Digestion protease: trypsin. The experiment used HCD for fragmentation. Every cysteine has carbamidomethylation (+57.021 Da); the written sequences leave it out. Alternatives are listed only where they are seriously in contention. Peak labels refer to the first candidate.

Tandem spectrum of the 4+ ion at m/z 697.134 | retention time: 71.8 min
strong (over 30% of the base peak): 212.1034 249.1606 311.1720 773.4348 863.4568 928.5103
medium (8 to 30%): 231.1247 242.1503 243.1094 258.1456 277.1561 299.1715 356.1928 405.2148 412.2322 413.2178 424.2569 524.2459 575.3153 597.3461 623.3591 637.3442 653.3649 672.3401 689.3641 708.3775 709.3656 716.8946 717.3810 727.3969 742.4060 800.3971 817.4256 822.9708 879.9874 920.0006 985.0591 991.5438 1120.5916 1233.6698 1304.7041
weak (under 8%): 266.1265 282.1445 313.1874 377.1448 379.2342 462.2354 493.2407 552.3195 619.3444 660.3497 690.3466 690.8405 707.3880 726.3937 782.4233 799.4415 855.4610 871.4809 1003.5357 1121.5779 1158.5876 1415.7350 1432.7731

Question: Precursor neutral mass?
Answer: 2784.507 Da, the result of (m/z minus 1.00728) times 4.

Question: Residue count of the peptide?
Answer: 24 residues.

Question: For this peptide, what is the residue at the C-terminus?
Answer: Residue: lysine (K).

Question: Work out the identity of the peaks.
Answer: 412.23 = y3, 597.35 = y5, 299.17 = y5++, 726.39 = y6, 863.46 = y7, 991.54 = y8, 1120.59 = y9, 1233.67 = y10, 1304.70 = y11, 1432.77 = y12, 716.89 = y12++, 773.43 = y13++, 822.97 = y14++, 879.99 = y15++, 928.51 = y16++, 619.34 = y16+++, 985.06 = y17++, 277.16 = b2, 405.21 = b3, 462.24 = b4, 575.32 = b5, 689.36 = b6, 817.43 = b7, 258.15 = y2-NH3, 708.38 = y6-H2O, 709.37 = y6-NH3, 1415.74 = y12-NH3, 871.48 = y15-NH3++, 920.00 = y16-NH3++, 672.34 = b6-NH3, 800.40 = b7-NH3, 249.16 = a2, 212.10 = internal PN, 242.15 = internal QL, 243.11 = internal NQ, 266.13 = internal HQ, 311.17 = internal PNV, 313.19 = internal IQA, 356.19 = internal INQ, 413.22 = internal QGIN, 424.26 = internal LPNV, 524.25 = internal EKHE, 552.32 = internal PNVIQ

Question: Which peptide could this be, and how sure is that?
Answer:
* LYQGINQLPNVIQALEKHEGKHQK [99%]

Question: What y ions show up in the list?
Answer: y3, y5, y6, y7, y8, y9, y10, y11, y12, y13, y14, y15, y16 and y17.

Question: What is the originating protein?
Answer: DNA mismatch repair protein Msh2 (MSH2, P43246), residues 407 to 430.

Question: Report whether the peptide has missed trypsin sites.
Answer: Number missed: 2, directly after K17 and K21.